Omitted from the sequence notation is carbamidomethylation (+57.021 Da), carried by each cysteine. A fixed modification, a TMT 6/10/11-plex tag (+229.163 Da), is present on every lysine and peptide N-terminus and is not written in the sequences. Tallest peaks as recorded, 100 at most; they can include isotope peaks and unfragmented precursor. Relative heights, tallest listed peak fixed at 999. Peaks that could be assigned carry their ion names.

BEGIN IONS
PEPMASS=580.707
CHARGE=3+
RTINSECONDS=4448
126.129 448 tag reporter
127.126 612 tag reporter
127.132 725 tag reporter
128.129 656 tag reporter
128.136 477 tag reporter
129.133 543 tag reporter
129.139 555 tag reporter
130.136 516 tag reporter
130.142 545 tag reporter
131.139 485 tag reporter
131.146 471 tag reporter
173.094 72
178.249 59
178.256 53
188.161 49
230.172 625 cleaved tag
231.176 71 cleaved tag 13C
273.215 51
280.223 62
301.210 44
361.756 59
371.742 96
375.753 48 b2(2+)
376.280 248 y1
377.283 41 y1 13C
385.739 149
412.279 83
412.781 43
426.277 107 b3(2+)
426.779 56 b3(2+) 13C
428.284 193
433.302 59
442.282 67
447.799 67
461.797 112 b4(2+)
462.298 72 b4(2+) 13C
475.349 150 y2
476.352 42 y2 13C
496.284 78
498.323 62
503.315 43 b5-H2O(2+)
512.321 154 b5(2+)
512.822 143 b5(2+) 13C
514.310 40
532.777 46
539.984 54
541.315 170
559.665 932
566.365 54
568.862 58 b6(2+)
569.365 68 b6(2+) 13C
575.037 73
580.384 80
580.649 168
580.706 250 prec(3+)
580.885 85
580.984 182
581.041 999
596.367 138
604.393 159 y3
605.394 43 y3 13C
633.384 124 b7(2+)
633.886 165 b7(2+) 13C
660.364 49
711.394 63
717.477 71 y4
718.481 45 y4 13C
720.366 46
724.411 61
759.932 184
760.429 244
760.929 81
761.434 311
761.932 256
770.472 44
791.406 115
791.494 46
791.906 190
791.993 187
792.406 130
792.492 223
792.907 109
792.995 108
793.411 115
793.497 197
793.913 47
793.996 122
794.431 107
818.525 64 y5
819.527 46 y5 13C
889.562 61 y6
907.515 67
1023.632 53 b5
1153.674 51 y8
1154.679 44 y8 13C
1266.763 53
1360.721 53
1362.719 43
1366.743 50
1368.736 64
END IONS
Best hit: KYTATIEVK (confidence 0.99)
PTMs: only the fixed ones
Bond coverage: 8 of 8
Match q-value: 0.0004
Protein: Major membrane immunogen, membrane-anchored lipoprotein (Dhaf_1503, B8FP30)
Position in protein: 60-68
Observed mass: 1739.099 Da
Specificity: one end was not made by the enzyme
Order not fixed by the main ion series: none

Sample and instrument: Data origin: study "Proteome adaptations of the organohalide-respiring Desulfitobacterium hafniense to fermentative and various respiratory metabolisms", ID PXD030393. The sample material stems from Desulfitobacterium hafniense DCB-2. Sample conditions: strain: DCB-2; material: cells; extract: OFF-Gel peptide fraction; fraction: 11. Enzyme: trypsin. Spectra were acquired by HCD fragmentation; the instrument was Orbitrap Fusion Lumos.